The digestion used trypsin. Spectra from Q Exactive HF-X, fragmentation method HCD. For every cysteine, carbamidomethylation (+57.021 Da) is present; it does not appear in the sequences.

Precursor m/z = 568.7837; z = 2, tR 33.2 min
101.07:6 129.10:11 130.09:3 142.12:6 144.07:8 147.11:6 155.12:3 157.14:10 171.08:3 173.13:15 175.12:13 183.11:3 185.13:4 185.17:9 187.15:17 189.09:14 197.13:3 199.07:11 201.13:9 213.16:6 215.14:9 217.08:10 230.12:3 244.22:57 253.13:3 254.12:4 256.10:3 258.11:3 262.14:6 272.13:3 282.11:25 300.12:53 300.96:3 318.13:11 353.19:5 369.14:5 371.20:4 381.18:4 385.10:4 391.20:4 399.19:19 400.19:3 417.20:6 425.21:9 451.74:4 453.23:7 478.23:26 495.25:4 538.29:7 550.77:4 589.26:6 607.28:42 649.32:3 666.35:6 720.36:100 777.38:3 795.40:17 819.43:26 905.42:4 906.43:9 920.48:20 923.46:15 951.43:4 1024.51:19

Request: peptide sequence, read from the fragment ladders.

Neutral precursor mass: 1135.553 Da, from m/z 568.7837 at charge 2+.

The y ladder begins at 19.018 (water plus a proton) and is read from the C-terminus:
y1 175.12: +156.10 = R
y3 391.20: +216.08 = possibly D + T, or E + S (order not shown)
y4 478.23: +87.03 = S
y5 607.28: +129.05 = E
y6 720.36: +113.08 = L/I
y7 819.43: +99.07 = V
y8 920.48: +101.05 = T
The last y ion falls 216.08 short of MH+, which corresponds to possibly D + T, or E + S (order not shown)

b series, read from the N-terminus, beginning at a proton (1.007):
b2 217.08: +216.07 = possibly D + T, or E + S (order not shown)
b3 318.13: +101.05 = T
b4 417.20: +99.07 = V

Result: <gap 216.07>TVLES<gap 216.08>R, incomplete where a mass is shown. Leu and Ile weigh the same, so both are written L.

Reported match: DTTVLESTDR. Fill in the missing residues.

216.07 Da is DT, whose residues add up to 216.075.
216.08 Da is TD, whose residues add up to 216.075.
Calculated mass 1135.536 Da; observed 1135.553 Da.

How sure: 99%
Assignments:
m/z 173.13: int. TV-CO
m/z 175.12: y1
m/z 183.11: int. TV-H2O
m/z 185.17: int. VL-CO
m/z 189.09: a2
m/z 199.07: b2-H2O
m/z 201.13: int. TV
m/z 213.16: int. VL
m/z 217.08: b2
m/z 300.12: b3-H2O
m/z 318.13: b3
m/z 391.20: y3
m/z 399.19: b4-H2O
m/z 417.20: b4
m/z 451.74: y8-H2O²⁺
m/z 478.23: y4
m/z 589.26: y5-H2O
m/z 607.28: y5
m/z 720.36: y6
m/z 819.43: y7
m/z 920.48: y8
Likely interfering peptide: ITQEQLYDK/2 at m/z 569.30, with y1 147.11, b2 215.14, y2 262.14, y3 425.21, y4 538.29, y5 666.35, y6 795.40, y7 923.46, y8 1024.51